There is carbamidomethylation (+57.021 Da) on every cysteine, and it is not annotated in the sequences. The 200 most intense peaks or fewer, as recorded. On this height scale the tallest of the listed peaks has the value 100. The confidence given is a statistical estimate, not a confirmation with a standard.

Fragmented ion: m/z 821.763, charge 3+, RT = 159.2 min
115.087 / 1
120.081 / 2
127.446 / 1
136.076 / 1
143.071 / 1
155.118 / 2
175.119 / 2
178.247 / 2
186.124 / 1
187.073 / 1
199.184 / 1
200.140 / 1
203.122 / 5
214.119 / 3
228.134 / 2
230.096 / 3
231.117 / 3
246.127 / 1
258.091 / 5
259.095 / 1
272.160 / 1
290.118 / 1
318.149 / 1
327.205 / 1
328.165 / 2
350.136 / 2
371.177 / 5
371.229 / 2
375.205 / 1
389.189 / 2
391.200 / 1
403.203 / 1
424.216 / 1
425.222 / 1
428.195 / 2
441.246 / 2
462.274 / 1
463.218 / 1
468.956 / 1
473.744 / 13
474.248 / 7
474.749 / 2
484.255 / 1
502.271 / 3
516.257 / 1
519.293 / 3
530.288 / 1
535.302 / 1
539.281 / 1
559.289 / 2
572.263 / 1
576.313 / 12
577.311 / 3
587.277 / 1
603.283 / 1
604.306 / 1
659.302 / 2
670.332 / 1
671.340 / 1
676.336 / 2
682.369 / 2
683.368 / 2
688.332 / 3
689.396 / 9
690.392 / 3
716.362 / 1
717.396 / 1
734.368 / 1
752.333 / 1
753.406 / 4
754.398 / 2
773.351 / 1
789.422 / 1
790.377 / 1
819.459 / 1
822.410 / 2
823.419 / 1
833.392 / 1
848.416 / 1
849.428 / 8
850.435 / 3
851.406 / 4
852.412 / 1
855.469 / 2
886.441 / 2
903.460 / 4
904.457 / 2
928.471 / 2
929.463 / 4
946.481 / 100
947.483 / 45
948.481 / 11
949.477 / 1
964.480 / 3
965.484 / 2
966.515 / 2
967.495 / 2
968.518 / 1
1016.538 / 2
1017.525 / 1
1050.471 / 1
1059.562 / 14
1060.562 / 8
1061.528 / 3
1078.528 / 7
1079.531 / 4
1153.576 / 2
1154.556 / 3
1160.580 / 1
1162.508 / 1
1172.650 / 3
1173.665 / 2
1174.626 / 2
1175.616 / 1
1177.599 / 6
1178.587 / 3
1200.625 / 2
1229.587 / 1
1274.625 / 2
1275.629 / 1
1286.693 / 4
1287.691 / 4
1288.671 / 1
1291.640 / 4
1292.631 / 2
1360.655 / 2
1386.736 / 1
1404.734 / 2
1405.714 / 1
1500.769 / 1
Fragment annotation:
Y immonium	136.076
y_1	175.119
int NV-CO	186.124
int GE	187.073
int LN-CO	200.140
a_2	203.122
int NV	214.119
int LN	228.134
int PC-CO	230.096
b_2	231.117
int PC	258.091
int PC 13C	259.095
int SAL	272.160
int MSA	290.118
b_3	318.149
int LNV	327.205
int NVN	328.165
int GEY	350.136
b_4-H2O	371.177
b_4	389.189
int YLN	391.200
int MSAL	403.203
int PCIG	428.195
int LNVN	441.246
y_4	462.274
int LGEY	463.218
y_9++	473.744
y_9++ 13C	474.248
y_9++ 13C2	474.749
b_5-H2O	484.255
b_5	502.271
y_5	519.293
y_10++	530.288
b_6	559.289
y_6	576.313
y_6 13C	577.311
b_7-H2O	670.332
b_7-H2O 13C	671.340
b_7	688.332
y_7	689.396
b_8-H2O	833.392
y_8	849.428
y_8 13C	850.435
b_8	851.406
b_8 13C	852.412
y_9-H2O	928.471
y_9-NH3	929.463
y_9	946.481
y_9 13C	947.483
y_9 13C2	948.481
y_9 13C3	949.477
b_9	964.480
b_9 13C	965.484
y_10	1059.562
y_10 13C	1060.562
b_10	1078.528
b_10 13C	1079.531
b_11-NH3	1160.580
y_11	1172.650
b_11	1177.599
b_12-NH3	1274.625
b_12-NH3 13C	1275.629
y_12	1286.693
y_12 13C	1287.691
b_12	1291.640
b_13	1404.734
b_14-NH3	1500.769
Assignment: VMSALGEYLNVNILPCIGGTSVR
Estimated confidence: 99%
Bond coverage: 19 of 22 | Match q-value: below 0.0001 | Species: Caenorhabditis elegans | Measured neutral mass: 2462.267 Da | Order not fixed by the main ion series: V1-M2, T20-V22

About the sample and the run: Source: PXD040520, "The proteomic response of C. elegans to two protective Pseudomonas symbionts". The sample derives from Caenorhabditis elegans. The sample: material: whole body; genotype: wild type; treatment: Pseudomonas lurida MYb11; time: 12 h post L4 (young adult); medium: peptone-free medium plates. Proteins were digested with trypsin. MS2 spectra: HCD, acquired on Orbitrap Fusion Lumos.